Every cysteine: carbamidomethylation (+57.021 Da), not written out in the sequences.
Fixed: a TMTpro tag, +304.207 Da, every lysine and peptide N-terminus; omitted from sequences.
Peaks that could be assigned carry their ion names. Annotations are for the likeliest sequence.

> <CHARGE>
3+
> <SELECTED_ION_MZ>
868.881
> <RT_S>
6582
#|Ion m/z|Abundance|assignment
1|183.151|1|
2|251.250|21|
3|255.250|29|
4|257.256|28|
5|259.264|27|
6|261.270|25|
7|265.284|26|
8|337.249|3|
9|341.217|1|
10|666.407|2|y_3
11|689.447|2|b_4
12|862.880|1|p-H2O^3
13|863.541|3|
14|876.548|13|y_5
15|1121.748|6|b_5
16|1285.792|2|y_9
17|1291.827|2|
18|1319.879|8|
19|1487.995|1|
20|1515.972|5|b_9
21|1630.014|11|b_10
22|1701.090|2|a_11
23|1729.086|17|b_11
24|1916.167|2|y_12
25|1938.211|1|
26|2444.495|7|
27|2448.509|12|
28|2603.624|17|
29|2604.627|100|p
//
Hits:
  ATLVKPTPVNVPISQK: very likely
PTMs: only the fixed ones
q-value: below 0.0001

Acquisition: In terms of species, the sample is from Cricetulus griseus. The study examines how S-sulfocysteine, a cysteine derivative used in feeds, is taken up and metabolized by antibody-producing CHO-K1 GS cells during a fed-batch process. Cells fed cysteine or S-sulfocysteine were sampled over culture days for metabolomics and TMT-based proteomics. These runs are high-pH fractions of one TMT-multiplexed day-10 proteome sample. Experimental condition: run type: fraction series; strain: CHO-K1 GS; material: cells; extract: tryptic peptides, high pH reversed-phase fraction; fraction: fraction 4. Peptides were produced with trypsin as the protease. Data acquired on timsTOF Pro.